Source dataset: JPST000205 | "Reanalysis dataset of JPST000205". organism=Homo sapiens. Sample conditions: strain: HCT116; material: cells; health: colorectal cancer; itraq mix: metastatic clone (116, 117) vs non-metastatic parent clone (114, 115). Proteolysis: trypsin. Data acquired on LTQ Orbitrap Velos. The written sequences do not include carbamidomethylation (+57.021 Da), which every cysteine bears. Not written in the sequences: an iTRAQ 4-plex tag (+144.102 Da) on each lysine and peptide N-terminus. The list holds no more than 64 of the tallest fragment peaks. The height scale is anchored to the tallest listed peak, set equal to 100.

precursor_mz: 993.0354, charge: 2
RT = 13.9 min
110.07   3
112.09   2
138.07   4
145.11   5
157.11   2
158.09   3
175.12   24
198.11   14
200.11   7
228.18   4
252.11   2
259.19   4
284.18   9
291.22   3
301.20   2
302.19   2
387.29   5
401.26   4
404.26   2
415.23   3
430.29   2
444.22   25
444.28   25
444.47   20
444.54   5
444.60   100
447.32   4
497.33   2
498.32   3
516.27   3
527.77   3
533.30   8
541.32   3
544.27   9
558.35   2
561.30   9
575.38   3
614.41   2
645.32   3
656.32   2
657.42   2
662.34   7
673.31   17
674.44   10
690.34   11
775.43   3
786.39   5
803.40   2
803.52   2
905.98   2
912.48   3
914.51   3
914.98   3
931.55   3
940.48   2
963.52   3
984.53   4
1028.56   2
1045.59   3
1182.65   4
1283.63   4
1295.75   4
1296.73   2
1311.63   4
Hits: {"RMEELHNQEVQKR": "very strong, 99%"}
Monoisotopic mass: 1984.0516 Da; Error: +2.3 ppm; Explained intensity: 40%; Bonds covered: 9 of 12; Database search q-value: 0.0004; Order taken from the database: R1-E3, Q8-E9
Identified fragments:
- 110.07: immonium H
- 112.09: immonium R-NH3
- 145.11: cleaved tag
- 157.11: y1-H2O
- 158.09: y1-NH3
- 175.12: y1
- 404.26: a2
- 415.23: b2-NH3
- 430.29: y2-NH3
- 447.32: y2
- 527.77: b7^2
- 533.30: a3
- 544.27: b3-NH3
- 558.35: y3-NH3
- 561.30: b3
- 575.38: y3
- 656.32: b9^2
- 657.42: y4-NH3
- 662.34: a4
- 673.31: b4-NH3
- 674.44: y4
- 690.34: b4
- 786.39: b5-NH3
- 905.98: b12^2
- 912.48: a6
- 931.55: y6
- 940.48: b6
- 984.53: prec-NH3^2
- 1028.56: y7-NH3
- 1045.59: y7
- 1182.65: y8
- 1283.63: a9
- 1295.75: y9
- 1311.63: b9